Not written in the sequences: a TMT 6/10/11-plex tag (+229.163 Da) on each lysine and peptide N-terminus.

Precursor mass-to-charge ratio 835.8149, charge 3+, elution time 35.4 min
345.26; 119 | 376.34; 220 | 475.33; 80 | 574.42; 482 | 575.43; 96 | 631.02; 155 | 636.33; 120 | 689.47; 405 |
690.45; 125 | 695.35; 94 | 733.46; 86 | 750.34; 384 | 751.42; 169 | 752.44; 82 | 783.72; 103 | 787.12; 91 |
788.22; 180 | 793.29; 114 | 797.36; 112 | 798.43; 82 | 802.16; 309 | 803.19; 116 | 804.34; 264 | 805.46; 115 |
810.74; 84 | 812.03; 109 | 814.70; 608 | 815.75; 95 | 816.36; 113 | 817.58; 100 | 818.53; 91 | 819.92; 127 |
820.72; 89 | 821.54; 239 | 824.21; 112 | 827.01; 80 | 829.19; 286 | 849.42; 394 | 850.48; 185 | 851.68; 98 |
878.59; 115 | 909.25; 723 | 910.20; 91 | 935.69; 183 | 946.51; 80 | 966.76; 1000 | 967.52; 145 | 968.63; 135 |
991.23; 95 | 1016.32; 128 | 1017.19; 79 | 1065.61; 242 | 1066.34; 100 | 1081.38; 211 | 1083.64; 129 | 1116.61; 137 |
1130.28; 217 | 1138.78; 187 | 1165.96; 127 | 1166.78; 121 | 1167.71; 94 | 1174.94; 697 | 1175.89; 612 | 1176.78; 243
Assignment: DYQNVPGIEKVDDVVK 99%
Modified residues: only the fixed ones | Calculated monoisotopic mass: 2504.4095 Da | Precursor mass error: +5.3 ppm | Intensity explained: 53% | Bonds covered: 13 of 15 | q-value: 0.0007 | Protein: Small ribosomal subunit protein uS15m (MRPS15, P82914) | Residues: 75-90 | Organism: Homo sapiens | Precursor neutral mass: 2504.423 Da | Order not shown by the fragments: Y2-Q3, G7-I8
Fragment assignments:
b_13 2+	966.76
b_12 2+	909.25
y_3	574.42
y_4	689.47
b_5	849.42
b_4	750.34
b_10 2+	802.16
y_11 2+	829.19
y_5	804.34
b_15 2+	1065.61
y_1	376.34
y_15 2+	1081.38
b_5 isotope	850.48
y_13 2+	935.69
b_4 isotope	751.42
y_7 2+	631.02
b_8	1116.61
b_14 2+	1016.32
y_4 isotope	690.45
b_3	636.33
b_1 or y_4 2+	345.26
y_5 isotope	805.46
y_12 2+	878.59
y_3 isotope	575.43
y_8 2+	695.35
y_2	475.33
b_6	946.51

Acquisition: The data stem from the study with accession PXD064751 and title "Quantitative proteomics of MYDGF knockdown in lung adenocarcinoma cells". Sample origin: Homo sapiens. The protein sample was treated with trypsin for digestion. Instrument used: Orbitrap Fusion Lumos. Fragmentation used: CID. Fragments were measured at unit resolution, so match them within 0.5 m/z.